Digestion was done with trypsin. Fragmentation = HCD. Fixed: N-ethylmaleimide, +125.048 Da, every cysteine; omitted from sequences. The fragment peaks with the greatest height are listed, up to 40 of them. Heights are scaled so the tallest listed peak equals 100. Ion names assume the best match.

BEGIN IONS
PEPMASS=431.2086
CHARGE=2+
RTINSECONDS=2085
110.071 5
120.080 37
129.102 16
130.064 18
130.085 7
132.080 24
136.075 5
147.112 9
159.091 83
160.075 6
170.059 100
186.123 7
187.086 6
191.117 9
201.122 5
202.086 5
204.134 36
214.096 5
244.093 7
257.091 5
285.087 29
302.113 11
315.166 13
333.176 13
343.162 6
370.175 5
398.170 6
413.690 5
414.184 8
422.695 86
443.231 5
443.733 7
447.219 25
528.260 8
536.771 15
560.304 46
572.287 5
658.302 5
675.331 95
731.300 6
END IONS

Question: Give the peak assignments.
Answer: 147.112 -> y1 +K, 204.134 -> y2 +G, 333.176 -> y3 +E, 447.219 -> y4 +N, 560.304 -> y5 +L, 675.331 -> y6 +D, 302.113 -> b2 +WD, 129.102 -> y1-18, 130.085 -> y1-17, 186.123 -> y2-18, 315.166 -> y3-18, 658.302 -> y6-17, 422.695 -> p-17^2, 244.093 -> int(NE), 343.162 -> int(DLN), 159.091 -> immonium W

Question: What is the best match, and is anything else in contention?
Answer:
#1 WDLNEGK	0.99

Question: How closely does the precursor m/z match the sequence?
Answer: The m/z should be 431.2087 in theory, so the error is -0.2 ppm.

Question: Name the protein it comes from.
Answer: RHTO0S09e03620g1_1 (RHTO0S_09e03620g, A0A061BBT9, Rhodotorula toruloides), residues 219 to 225 (not unique: other genes encoding it, 3).